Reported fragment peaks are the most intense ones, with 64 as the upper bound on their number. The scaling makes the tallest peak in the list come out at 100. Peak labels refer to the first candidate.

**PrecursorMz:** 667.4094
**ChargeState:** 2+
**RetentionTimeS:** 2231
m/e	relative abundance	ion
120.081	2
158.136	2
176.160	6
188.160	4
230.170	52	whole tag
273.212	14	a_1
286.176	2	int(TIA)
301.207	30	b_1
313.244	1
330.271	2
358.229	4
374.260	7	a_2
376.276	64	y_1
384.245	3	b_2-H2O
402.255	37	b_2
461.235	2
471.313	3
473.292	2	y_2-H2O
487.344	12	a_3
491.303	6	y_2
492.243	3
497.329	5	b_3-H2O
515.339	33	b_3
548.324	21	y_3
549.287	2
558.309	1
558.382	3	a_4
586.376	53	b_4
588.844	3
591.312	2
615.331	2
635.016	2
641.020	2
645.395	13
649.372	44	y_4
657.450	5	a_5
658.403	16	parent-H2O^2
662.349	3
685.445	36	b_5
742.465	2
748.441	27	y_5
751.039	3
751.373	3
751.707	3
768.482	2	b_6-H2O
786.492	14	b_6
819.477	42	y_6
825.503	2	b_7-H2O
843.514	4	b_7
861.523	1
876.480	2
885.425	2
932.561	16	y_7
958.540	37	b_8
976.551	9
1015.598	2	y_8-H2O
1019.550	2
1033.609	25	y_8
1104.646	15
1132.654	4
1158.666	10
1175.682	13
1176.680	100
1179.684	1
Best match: [TMT6plex]-ATIAVTGDK[TMT6plex]
Confidence in the match: 99%
Lower-ranked matches: -
Modifications: a TMT 6/10/11-plex tag on the N-terminus and a TMT 6/10/11-plex tag on K9; Formula: C53[13C]8H106N12[15N]2O18; Calculated mass: 1332.8019 Da; Precursor error: +1.8 ppm; Matched intensity: 73%; Bonds covered: 8 of 8; Observed mass: 1332.804 Da; Order not shown by the fragments: none

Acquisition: organism=Mus musculus. The proteins underwent trypsin digestion. Note that the instrument was Orbitrap Fusion Lumos.